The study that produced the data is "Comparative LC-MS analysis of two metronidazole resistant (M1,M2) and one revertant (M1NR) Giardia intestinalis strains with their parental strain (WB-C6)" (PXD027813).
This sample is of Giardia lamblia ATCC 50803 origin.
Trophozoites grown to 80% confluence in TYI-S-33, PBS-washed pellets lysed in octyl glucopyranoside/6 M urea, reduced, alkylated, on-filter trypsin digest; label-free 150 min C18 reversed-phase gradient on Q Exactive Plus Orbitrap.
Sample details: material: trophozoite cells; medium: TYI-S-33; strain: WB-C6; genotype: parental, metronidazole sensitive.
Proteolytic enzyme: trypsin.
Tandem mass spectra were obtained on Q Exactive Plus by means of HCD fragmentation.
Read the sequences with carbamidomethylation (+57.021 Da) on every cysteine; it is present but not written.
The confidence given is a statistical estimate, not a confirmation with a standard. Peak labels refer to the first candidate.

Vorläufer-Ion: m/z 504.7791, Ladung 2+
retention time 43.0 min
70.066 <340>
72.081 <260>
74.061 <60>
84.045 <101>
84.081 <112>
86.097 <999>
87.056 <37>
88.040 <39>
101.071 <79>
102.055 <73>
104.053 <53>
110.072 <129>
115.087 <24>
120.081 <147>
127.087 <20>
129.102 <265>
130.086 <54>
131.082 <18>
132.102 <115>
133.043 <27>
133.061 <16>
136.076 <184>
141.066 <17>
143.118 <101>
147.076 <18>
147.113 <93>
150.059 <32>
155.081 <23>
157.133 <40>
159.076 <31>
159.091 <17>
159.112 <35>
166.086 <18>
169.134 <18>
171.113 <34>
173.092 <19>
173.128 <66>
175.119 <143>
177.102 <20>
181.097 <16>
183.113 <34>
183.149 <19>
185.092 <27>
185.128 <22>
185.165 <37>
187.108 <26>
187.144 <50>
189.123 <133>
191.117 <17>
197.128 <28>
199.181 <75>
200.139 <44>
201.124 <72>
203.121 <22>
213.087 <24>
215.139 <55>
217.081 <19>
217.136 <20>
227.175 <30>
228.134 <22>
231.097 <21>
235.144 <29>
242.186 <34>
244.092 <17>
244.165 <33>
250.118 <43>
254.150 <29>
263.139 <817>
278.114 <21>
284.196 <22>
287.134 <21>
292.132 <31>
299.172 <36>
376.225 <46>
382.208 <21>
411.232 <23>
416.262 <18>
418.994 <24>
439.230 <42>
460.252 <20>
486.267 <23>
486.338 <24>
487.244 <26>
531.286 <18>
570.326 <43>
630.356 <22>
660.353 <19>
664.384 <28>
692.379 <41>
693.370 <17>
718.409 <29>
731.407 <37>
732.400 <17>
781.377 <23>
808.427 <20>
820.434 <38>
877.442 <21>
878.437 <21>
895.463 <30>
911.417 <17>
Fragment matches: y_1 132.102, y_2 189.123, y_6 570.326, y_8 808.427, y_9 895.463, b_2 201.124, b_4 439.230, b_7 692.379, b_8 820.434, y_2-H2O 171.113, y_3-H2O 299.172, y_9-NH3 878.437, b_2-H2O 183.113, a_2 173.128, a_4 411.232, internal PGV 254.150, internal PGVQ 382.208, immonium P 70.066, immonium V 72.081, immonium T 74.061, immonium Q-NH3 84.045, immonium L/I 86.097, immonium Q 101.071, immonium H 110.072
Top hit: ISTHPGVQGL
Estimated probability: 55%
Competing matches: none